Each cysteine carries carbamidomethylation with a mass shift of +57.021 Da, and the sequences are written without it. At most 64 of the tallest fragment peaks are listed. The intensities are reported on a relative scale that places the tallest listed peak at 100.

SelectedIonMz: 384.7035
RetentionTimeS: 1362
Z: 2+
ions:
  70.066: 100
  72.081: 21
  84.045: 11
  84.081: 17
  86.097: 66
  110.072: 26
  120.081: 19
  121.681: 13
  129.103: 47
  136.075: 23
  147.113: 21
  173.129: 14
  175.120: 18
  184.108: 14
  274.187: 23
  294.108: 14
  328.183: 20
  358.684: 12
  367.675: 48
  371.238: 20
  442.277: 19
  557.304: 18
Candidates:
1) NPDAPVR, probability 98%
Mods: none
Theoretical neutral mass: 767.3926 Da
Precursor error: -0.2 ppm
Share of listed intensity explained: 40%
Bond coverage: 5 of 6
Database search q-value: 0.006
Protein: Translation elongation factor-1-alpha (THAPSDRAFT_34303, B8C3A0)
Position in protein: 267-273
Observed mass: 767.392 Da
Residues whose order the peaks leave open: N1-P2
Annotation: Imm-P 70.066; y2+ 274.187; Imm-V 72.081; y3+ 371.238; y4+ 442.277; y1+ 175.120; y5+ 557.304; a2+ 184.108

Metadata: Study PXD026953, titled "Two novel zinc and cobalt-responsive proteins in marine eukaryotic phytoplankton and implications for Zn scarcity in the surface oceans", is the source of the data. Recorded for this sample: organism: Thalassiosira pseudonana; strain: CCMP1335; material: whole cells; treatment: zinc added (no cobalt); time: log phase; medium: EDTA-buffered trace metal seawater medium. Proteins were cut into peptides with trypsin. Spectra from Q Exactive.